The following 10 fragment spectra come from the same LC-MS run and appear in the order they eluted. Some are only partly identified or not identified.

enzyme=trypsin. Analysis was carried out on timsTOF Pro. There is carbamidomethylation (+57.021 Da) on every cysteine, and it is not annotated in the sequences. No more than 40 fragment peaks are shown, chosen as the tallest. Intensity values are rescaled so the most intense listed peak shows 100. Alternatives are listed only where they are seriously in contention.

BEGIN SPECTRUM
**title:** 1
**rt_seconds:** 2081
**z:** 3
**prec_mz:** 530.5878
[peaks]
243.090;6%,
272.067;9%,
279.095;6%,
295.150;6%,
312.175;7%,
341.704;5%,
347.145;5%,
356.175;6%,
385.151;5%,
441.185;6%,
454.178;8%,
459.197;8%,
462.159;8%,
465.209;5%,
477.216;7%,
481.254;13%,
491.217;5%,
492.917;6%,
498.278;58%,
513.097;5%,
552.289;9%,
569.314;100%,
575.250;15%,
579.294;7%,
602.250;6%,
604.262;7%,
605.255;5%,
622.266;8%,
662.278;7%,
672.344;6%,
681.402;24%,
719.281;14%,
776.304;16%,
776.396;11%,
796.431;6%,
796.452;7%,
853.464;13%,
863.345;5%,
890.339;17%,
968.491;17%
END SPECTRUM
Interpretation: QCLGYDGNLASVHR (0.99)
Calculated monoisotopic mass: 1588.7416 Da
Ions assigned:
m/z 272.067: b2-NH3
m/z 279.095: int(YD)
m/z 295.150: y2-NH3
m/z 312.175: y2
m/z 341.704: y6^2+
m/z 385.151: b3-NH3
m/z 441.185: b4-H2O
m/z 459.197: b4
m/z 481.254: y4-NH3
m/z 498.278: y4
m/z 552.289: y5-NH3
m/z 569.314: y5
m/z 604.262: b5-H2O
m/z 622.266: b5
m/z 719.281: b6-H2O
m/z 776.304: b7-H2O
m/z 796.452: y7
m/z 853.464: y8
m/z 890.339: b8-H2O
m/z 968.491: y9

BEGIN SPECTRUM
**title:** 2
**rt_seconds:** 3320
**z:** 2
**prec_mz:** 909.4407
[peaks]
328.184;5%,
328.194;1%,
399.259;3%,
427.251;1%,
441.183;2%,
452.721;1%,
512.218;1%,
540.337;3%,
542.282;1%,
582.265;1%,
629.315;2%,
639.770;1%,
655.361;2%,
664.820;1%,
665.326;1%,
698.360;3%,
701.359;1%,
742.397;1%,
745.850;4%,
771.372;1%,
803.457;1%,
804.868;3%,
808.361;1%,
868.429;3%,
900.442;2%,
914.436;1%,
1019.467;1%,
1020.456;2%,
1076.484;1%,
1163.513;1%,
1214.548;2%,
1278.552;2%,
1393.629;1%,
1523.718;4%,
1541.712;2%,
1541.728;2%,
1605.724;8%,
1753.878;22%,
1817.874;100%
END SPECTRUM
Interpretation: LVDVLDSGDAAHLAM(+15.99)M(+15.99)K (0.99)
Calculated monoisotopic mass: 1816.8699 Da
Ions assigned:
m/z 328.184: b3
m/z 399.259: a4
m/z 427.251: b4
m/z 441.183: y3
m/z 452.721: y8^2+
m/z 512.218: y4
m/z 540.337: b5
m/z 582.265: y11^2+
m/z 639.770: y12^2+
m/z 655.361: b6
m/z 698.360: y6-CH4SO
m/z 742.397: b7
m/z 745.850: y14^2+
m/z 900.442: precursor-H2O^2+
m/z 914.436: b9
m/z 1019.467: y9
m/z 1076.484: y10
m/z 1163.513: y11
m/z 1214.548: y12-CH4SO
m/z 1278.552: y12
m/z 1541.728: y15-CH4SO
m/z 1605.724: y15
m/z 1817.874: precursor

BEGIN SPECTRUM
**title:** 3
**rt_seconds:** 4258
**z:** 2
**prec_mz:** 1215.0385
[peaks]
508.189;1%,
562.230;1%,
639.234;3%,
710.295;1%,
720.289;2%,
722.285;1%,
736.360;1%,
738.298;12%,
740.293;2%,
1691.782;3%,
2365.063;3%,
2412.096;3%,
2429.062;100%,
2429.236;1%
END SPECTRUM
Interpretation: M(+15.99)GTAMMVPTEDGDLDLTCTNLK (0.45) / MGTAM(+15.99)MVPTEDGDLDLTCTNLK (0.15)
Ions assigned under the best match:
m/z 508.189: b5
m/z 639.234: b6
m/z 720.289: b7-H2O
m/z 736.360: y6
m/z 738.298: b7
m/z 1691.782: y15
m/z 2429.062: precursor

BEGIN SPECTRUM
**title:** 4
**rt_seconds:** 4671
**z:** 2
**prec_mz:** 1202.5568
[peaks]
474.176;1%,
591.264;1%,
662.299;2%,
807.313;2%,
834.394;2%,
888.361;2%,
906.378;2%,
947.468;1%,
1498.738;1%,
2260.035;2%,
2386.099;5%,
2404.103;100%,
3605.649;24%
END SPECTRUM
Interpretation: GSNCMGSLVTSSYILTAAHCFK (0.90)
Calculated monoisotopic mass: 2403.1021 Da
Ions assigned:
m/z 591.264: y4
m/z 662.299: y5
m/z 807.313: b8
m/z 834.394: y7
m/z 888.361: b9-H2O
m/z 906.378: b9
m/z 947.468: y8
m/z 1498.738: y13
m/z 2260.035: y20
m/z 2404.103: precursor

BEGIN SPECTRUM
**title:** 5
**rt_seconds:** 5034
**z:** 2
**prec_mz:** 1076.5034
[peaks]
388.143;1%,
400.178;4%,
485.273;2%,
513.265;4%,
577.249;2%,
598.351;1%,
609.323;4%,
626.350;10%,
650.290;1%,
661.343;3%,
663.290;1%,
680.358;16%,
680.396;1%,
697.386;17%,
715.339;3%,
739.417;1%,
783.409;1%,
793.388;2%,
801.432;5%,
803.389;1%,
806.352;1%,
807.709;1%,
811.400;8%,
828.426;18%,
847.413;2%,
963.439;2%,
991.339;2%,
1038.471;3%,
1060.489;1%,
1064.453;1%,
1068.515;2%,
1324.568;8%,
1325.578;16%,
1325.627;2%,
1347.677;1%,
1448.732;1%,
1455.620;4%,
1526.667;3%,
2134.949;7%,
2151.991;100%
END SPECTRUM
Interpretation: NIGDLLAMPYGCGEQNMLR (0.90)
Calculated monoisotopic mass: 2150.9911 Da
Ions assigned:
m/z 400.178: b4
m/z 485.273: a5
m/z 513.265: b5
m/z 598.351: a6
m/z 609.323: b6-NH3
m/z 626.350: b6
m/z 661.343: y5
m/z 680.358: b7-NH3
m/z 697.386: b7
m/z 811.400: b8-NH3
m/z 828.426: b8
m/z 847.413: y7
m/z 1064.453: y9
m/z 1324.568: y11
m/z 1455.620: y12
m/z 1526.667: y13
m/z 2151.991: precursor

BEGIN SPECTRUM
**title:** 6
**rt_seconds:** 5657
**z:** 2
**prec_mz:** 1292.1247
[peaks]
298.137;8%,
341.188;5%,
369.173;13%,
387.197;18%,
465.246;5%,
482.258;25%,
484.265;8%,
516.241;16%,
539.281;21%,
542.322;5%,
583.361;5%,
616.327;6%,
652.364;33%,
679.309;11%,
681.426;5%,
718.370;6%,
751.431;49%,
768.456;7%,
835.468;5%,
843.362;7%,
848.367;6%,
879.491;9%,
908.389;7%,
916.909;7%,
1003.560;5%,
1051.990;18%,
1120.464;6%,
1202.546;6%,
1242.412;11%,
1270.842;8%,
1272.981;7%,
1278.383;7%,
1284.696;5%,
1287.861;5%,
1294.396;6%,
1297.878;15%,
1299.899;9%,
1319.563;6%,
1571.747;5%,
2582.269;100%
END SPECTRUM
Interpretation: (-17.03)-QSVAIGLVQPAPATFYDYYEPDR (0.99)
Calculated monoisotopic mass: 2582.2329 Da
Ions assigned:
m/z 298.137: b3
m/z 369.173: b4
m/z 387.197: y3
m/z 482.258: b5
m/z 516.241: y4
m/z 539.281: b6
m/z 652.364: b7
m/z 679.309: y5
m/z 751.431: b8
m/z 879.491: b9
m/z 908.389: y15-NH3^2+
m/z 916.909: y15^2+
m/z 1120.464: y8

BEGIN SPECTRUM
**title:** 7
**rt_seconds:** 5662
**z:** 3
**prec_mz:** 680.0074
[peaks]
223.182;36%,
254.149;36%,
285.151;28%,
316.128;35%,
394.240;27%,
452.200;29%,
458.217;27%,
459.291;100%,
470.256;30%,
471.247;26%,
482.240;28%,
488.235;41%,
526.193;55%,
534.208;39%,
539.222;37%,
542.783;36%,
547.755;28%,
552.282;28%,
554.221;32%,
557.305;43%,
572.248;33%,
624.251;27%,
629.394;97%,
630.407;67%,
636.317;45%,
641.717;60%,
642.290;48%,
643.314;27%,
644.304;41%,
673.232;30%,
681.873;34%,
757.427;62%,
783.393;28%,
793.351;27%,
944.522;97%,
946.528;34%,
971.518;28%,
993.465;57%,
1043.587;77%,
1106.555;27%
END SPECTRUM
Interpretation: YMSSGPVAAMVWEGLNVVK (0.90)
Calculated monoisotopic mass: 2037.0064 Da
Ions assigned:
m/z 254.149: int(GPV)
m/z 459.291: y4
m/z 526.193: b5
m/z 629.394: y6
m/z 793.351: b8
m/z 944.522: y8
m/z 1043.587: y9

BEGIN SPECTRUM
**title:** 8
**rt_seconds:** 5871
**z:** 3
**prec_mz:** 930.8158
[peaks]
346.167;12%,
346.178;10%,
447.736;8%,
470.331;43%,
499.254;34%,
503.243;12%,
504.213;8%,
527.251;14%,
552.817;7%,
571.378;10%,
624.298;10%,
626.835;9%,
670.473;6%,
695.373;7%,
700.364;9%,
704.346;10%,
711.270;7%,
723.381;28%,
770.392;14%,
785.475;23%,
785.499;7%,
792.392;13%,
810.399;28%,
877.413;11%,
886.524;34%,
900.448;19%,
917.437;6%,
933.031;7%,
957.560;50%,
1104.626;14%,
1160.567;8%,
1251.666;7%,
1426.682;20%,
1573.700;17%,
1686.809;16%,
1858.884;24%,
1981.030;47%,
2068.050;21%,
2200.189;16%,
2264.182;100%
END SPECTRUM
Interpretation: ISYYPVSPNYEILM(+15.99)FATDVTPIIK (0.99)
Calculated monoisotopic mass: 2789.4238 Da
Ions assigned:
m/z 346.178: b3-H2O
m/z 470.331: y4
m/z 499.254: a4
m/z 527.251: b4
m/z 552.817: y10^2+
m/z 571.378: y5
m/z 624.298: b5
m/z 695.373: a6
m/z 723.381: b6
m/z 785.475: y7
m/z 792.392: b7-H2O
m/z 810.399: b7
m/z 886.524: y8
m/z 957.560: y9
m/z 1104.626: y10
m/z 1251.666: y11
m/z 1426.682: b12
m/z 1686.809: b14
m/z 1981.030: y17
m/z 2068.050: y18
m/z 2200.189: y20-CH4SO
m/z 2264.182: y20

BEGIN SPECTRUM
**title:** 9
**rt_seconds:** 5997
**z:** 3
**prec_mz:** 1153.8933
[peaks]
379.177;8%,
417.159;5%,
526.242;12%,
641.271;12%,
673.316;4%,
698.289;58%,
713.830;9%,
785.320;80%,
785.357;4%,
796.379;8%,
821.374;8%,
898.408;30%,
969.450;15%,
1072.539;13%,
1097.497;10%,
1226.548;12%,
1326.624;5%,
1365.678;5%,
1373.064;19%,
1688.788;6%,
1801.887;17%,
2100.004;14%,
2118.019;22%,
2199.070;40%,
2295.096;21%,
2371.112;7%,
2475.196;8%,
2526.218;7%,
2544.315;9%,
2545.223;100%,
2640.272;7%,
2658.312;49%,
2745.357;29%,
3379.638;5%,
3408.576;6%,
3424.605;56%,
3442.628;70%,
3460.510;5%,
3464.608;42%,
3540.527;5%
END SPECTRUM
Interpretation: LPDTPASM(+15.99)YISITGEEIAQTVEQAISGDFM(+15.99)GR (0.90)
Calculated monoisotopic mass: 3458.6222 Da
Ions assigned:
m/z 379.177: y3
m/z 417.159: int(TGEE)
m/z 526.242: y4
m/z 641.271: y5
m/z 698.289: y6
m/z 713.830: y13^2+
m/z 785.320: y7
m/z 898.408: y8
m/z 969.450: y9
m/z 1097.497: y10
m/z 1226.548: y11
m/z 2118.019: b20-NH3
m/z 2545.223: b24-NH3
m/z 2658.312: b25-NH3
m/z 2745.357: b26-NH3

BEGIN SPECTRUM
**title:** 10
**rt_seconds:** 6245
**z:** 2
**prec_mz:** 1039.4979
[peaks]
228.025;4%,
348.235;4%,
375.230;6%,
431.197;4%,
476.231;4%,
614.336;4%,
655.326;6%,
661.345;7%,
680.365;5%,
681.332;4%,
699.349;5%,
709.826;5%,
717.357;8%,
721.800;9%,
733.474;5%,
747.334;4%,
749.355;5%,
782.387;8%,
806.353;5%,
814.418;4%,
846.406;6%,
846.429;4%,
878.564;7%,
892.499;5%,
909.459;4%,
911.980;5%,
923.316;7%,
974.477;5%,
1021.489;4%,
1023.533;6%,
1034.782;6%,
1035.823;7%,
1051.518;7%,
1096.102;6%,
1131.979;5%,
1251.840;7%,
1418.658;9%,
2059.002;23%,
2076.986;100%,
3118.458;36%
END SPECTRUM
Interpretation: LTCLATGFYSEDVTMTIR (0.60)
Ions assigned:
m/z 681.332: y11^2+
m/z 699.349: b7-H2O
m/z 709.826: y12^2+
m/z 717.357: b7
m/z 846.429: b8-H2O
m/z 1051.518: y9
m/z 1418.658: y12